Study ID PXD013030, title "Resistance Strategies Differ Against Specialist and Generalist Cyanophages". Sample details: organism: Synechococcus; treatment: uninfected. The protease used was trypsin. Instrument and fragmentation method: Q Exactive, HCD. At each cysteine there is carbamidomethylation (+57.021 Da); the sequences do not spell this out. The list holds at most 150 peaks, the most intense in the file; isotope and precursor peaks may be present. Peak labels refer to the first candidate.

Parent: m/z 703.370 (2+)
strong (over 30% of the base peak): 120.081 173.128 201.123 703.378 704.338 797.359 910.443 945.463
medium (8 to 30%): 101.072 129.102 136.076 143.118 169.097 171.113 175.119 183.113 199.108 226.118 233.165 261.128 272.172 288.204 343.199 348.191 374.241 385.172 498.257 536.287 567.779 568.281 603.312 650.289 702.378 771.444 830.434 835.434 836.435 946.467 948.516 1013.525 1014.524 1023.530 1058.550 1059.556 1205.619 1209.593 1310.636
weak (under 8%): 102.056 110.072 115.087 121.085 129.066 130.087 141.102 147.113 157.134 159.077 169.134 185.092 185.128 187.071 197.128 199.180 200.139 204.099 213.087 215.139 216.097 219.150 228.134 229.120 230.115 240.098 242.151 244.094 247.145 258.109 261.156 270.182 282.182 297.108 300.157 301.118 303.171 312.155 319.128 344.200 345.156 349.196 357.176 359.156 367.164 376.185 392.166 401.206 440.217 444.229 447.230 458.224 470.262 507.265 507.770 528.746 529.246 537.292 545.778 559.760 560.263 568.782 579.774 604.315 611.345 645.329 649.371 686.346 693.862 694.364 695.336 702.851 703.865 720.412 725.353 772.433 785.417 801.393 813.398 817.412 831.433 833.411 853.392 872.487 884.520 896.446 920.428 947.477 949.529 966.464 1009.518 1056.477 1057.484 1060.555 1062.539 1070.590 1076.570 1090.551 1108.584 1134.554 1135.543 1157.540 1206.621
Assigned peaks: Q immonium at 101.072, E immonium at 102.056, a2 at 173.128, y1 at 175.119, b2-H2O at 183.113, b2 at 201.123, y2 at 288.204, internal IDA at 300.157, b3-H2O at 312.155, internal QID at 357.176, internal TEQ at 359.156, b4-H2O at 440.217, b4 at 458.224, y4 at 536.287, y4+i at 537.292, y10^2 at 603.312, y11-NH3^2 at 645.329, y5 at 649.371, y6 at 720.412, y7 at 835.434, y7+i at 836.435, y8-CH4SO at 884.520, y8 at 948.516, y9 at 1076.570, y10 at 1205.619, y10+i at 1206.621
First choice: VTEQIDAITM(+15.99)LR - 99%
Modified residues: oxidation on M10
Molecular formula: C59H104N16O21S
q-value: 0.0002
Neutral mass: 1404.725 Da
Order taken from the database: V1-T2, T9-M10